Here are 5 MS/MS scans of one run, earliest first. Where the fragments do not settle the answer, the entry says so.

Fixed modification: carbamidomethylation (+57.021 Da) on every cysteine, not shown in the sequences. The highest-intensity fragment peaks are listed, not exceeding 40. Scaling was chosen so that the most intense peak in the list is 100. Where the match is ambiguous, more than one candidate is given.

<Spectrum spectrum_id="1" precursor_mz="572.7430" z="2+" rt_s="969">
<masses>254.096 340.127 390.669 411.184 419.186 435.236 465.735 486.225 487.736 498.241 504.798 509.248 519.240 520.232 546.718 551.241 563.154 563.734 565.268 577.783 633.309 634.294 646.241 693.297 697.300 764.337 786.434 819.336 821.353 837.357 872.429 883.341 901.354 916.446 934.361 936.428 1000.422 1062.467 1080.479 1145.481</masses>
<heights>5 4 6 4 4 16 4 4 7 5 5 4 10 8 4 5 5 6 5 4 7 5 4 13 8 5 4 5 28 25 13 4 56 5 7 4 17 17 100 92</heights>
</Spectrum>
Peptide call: SGVGM[+15.9949]M[+15.9949]DCKK (high)
Theoretical neutral mass: 1143.4723 Da
Peak identities:
y3	435.236
y9-H2O++	520.232
precursor-H2O++	563.734
y5	697.300
y7-CH4SO	837.357
y7-H2O	883.341
y7	901.354
y8-CH4SO	936.428
y8	1000.422

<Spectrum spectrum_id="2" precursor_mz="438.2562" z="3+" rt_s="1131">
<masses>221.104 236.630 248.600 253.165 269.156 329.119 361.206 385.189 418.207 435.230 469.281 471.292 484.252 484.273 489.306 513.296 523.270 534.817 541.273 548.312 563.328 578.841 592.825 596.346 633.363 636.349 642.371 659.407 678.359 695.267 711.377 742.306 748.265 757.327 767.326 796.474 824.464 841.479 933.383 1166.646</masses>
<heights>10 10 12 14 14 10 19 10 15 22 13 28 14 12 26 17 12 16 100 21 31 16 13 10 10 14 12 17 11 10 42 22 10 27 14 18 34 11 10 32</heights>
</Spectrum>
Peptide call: AGVIQQGLVAASAK (low)
Peak identities:
b5	469.281
b7-H2O	636.349
y7-NH3	642.371
y7	659.407
b13	1166.646

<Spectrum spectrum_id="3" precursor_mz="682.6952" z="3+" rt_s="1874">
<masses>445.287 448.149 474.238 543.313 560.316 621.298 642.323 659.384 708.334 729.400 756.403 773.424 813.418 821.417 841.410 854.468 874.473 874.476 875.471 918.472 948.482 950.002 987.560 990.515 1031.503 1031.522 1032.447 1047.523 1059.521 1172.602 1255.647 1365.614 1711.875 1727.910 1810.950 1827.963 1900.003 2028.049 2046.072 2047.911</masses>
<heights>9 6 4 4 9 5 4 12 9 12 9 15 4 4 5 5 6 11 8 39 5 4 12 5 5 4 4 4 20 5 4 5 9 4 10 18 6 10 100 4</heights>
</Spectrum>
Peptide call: FAVGDRVDAQITNVDKAAR (high)
Theoretical neutral mass: 2045.0654 Da
Peak identities:
y4	445.287
y5	560.316
y6	659.384
y7-NH3	756.403
y7	773.424
y8	874.473
y18++	950.002
y9	987.560
a10	1031.522
b10	1059.521
b11	1172.602
b12-H2O	1255.647
b16-H2O	1711.875
y17-NH3	1810.950
y17	1827.963
precursor	2046.072
Looks chimeric with: SMNDPLSDM[+15.9949]IAR, charge 2, m/z 683.31; its peaks: b4 448.149, y5 621.298, y6 708.334, y7 821.417, y8 918.472

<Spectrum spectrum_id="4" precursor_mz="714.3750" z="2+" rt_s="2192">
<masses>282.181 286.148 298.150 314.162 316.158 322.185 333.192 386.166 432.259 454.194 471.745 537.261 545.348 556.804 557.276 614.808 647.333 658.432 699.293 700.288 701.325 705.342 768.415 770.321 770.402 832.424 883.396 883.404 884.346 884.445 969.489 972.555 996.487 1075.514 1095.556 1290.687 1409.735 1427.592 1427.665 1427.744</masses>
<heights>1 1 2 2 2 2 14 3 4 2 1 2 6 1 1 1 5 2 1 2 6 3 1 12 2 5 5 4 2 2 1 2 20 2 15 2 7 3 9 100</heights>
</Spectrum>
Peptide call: HGFNNEAILVWK (very high)
Theoretical neutral mass: 1426.7357 Da
Peak identities:
a3	314.162
y2	333.192
y3	432.259
y4	545.348
y5	658.432
b6	699.293
b7	770.321
b8	883.404
y8	972.555
b9	996.487
b10	1095.556
y11	1290.687
precursor	1427.744

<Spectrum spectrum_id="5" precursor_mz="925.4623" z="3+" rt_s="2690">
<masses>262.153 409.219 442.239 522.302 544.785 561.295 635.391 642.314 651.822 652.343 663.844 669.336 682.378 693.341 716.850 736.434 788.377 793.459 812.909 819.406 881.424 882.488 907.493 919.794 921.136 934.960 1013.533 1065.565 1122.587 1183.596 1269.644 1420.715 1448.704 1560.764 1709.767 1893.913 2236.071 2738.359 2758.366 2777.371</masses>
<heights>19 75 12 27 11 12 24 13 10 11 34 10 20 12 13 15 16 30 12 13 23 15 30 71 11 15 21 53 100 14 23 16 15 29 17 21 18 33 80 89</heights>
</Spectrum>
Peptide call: VDKPLETVMSNSFGFGGTNGTLIFSR (very high)
Theoretical neutral mass: 2773.3745 Da
Peak identities:
y2	262.153
y3	409.219
y4	522.302
y5	635.391
b12-H2O++	642.314
y13++	663.844
b6	682.378
y6	736.434
y7	793.459
y17++	881.424
b8	882.488
y8	907.493
precursor-NH3+++	919.794
b9	1013.533
y10	1065.565
y11	1122.587
b23++	1183.596
y12	1269.644
a13	1420.715
b13	1448.704
y15	1560.764
b22-NH3	2236.071

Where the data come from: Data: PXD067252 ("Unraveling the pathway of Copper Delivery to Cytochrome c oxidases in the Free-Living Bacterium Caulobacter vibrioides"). The sample analysed here came from Caulobacter vibrioides NA1000. Sample conditions: strain: NA1000; material: whole cells. Digest: trypsin. Spectra were acquired on timsTOF Pro.